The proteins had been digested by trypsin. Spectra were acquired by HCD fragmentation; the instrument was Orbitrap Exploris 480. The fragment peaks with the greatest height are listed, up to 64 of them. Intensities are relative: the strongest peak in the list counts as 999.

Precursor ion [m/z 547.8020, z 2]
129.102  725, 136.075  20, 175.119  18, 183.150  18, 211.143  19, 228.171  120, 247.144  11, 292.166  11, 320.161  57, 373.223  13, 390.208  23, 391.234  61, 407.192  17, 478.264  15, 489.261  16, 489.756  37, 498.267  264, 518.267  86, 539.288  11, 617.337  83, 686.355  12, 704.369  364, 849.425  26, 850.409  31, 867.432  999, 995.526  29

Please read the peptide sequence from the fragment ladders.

The precursor is at m/z 547.8020, its charge is 2+, and its neutral mass is 1093.589 Da.

y series, reading in from the C-terminus, initial value water plus a proton (19.018):
y1 175.119: +156.101 = R
y3 390.208: +215.089 = a gap that could be N + T, or Q + S
y4 518.267: +128.059 = Q
y5 617.337: +99.070 = V
y6 704.369: +87.032 = S
y7 867.432: +163.063 = Y
y8 995.526: +128.094 = K
End of the y ladder to MH+: 99.07 = V

We read the b series from the N-terminus, starting from a proton (1.007):
b2 228.171: +227.164 = a gap that could be K + V
b3 391.234: +163.063 = Y
b4 478.264: +87.030 = S

These singly charged ions give only part of the sequence: VKYSVQ<gap 215.089>R.

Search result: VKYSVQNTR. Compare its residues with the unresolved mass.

The gap of 215.089 is NT, calculated 215.091.
Total: 1093.588 Da calculated, 1093.589 Da from the precursor.

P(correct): 0.99
Fragment matches: 867.43 y7, 704.37 y6, 498.27 y8(2+), 228.17 b2, 518.27 y4, 617.34 y5, 391.23 b3, 489.76 y8-NH3(2+), 850.41 y7-NH3, 995.53 y8, 849.43 y7-H2O, 390.21 y3, 136.08 Y immonium, 211.14 b2-NH3, 175.12 y1, 489.26 y8-H2O(2+), 478.26 b4, 373.22 b3-H2O, 686.36 y6-H2O, 292.17 int. KY, 539.29 precursor-NH3(2+)